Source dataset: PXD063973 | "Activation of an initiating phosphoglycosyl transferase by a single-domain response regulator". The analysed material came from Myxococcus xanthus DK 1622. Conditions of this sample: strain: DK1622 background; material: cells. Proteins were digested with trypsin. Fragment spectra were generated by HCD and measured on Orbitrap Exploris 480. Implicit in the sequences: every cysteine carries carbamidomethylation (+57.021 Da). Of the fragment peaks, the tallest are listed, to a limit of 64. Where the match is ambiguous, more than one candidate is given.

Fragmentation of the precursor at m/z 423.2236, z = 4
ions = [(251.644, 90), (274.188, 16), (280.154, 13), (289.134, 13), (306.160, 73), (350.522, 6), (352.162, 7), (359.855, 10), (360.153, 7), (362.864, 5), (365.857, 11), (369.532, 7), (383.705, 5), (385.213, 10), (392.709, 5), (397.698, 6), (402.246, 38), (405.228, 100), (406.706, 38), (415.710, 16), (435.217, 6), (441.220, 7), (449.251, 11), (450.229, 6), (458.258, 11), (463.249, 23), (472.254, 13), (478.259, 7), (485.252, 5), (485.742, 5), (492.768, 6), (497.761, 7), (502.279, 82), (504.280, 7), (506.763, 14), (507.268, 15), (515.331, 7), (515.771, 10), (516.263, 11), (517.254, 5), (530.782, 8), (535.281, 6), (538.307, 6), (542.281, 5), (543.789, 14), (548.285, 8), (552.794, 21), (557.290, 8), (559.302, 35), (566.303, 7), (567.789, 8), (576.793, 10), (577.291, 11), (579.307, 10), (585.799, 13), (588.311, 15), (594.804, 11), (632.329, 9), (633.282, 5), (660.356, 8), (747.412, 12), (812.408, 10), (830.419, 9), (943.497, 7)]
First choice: EGKRPFDLSTGPVMR - 0.99
PTMs: none; Elemental formula: C73H120N22O22S; Theoretical neutral mass: 1688.8668 Da; Matched intensity: 63%; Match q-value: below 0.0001; Precursor neutral mass: 1688.865 Da
Assignments:
ion	m/z
y2	306.160
y3	405.228
y4	502.279
y4^2+	251.644
y5	559.302
y5^2+	280.154
y6	660.356
b7	830.419
b7^2+	415.710
b8	943.497
b8^2+	472.254
b9^2+	515.771
b10^2+	566.303
b11^2+	594.804
y2-17	289.134
y4-17	485.252
y5-17	542.281
b7-18	812.408
b7-18^2+	406.706
b8-18^2+	463.249
b9-18^2+	506.763
b10-18^2+	557.290
b11-18^2+	585.799
internal PFD	360.153
b9-18^2+ isotope	507.268